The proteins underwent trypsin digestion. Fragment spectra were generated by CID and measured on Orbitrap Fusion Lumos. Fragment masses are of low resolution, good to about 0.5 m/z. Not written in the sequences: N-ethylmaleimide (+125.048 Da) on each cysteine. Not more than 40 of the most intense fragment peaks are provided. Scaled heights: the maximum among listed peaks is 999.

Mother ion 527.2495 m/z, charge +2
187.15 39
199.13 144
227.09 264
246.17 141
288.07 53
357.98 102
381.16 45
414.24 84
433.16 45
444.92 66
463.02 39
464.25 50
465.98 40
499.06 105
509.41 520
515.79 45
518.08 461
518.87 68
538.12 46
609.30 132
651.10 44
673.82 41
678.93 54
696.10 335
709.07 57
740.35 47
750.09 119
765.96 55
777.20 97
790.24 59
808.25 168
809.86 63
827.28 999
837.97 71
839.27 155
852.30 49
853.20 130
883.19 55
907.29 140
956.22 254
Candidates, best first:
1) PEMSAYEVK (secure)
Elemental formula: C46H72N10O16S
Calculated monoisotopic mass: 1052.4848 Da
Matched intensity: 63%
Bonds covered: 7 of 8
Neutral mass: 1052.484 Da
Ions assigned:
a2: 199.13
b2: 227.09
y2: 246.17
b3: 357.98
y7(2+): 414.24
b4: 444.92
p-18(2+): 518.08
y4: 538.12
y5: 609.30
a6: 651.10
y6: 696.10
b7-18: 790.24
b7: 808.25
y7: 827.28
b8: 907.29
y8: 956.22